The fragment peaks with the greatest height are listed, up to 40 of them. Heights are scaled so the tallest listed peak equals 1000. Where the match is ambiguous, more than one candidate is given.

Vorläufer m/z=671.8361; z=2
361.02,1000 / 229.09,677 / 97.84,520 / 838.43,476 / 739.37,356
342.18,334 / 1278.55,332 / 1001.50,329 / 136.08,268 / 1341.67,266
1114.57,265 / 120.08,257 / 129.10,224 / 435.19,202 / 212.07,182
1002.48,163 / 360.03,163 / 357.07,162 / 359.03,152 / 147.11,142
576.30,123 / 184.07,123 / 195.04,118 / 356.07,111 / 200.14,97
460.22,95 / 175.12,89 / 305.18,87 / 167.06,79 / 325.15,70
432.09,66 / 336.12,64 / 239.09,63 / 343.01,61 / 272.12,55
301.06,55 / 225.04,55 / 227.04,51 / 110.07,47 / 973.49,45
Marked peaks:
129.10 y1-H2O
136.08 imm(Y)
147.11 y1
212.07 b2-NH3
229.09 b2
272.12 int D(+57.02)V
305.18 y3
325.15 b3-NH3
336.12 int YD(+57.02)
342.18 b3
435.19 int VYD(+57.02)
576.30 y5
739.37 y6
838.43 y7
1001.50 y8
1114.57 y9
Best hit: NNLYVYD(+57.02)VASK, probability 75%

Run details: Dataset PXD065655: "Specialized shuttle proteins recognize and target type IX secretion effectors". Sample source (organism): Flavobacterium johnsoniae. Recorded for this sample: strain: CJ1827 (streptomycin-resistant derivative of ATCC 17061); material: cell lysate; medium: Casitone Yeast Extract (CYE); extract: anti-GFP co-immunoprecipitation after DSSO cross-linking. The enzyme used for digestion was trypsin. Run on Q Exactive Plus. Where isotope peaks gave a fragment's charge, it was converted to its singly charged m/z.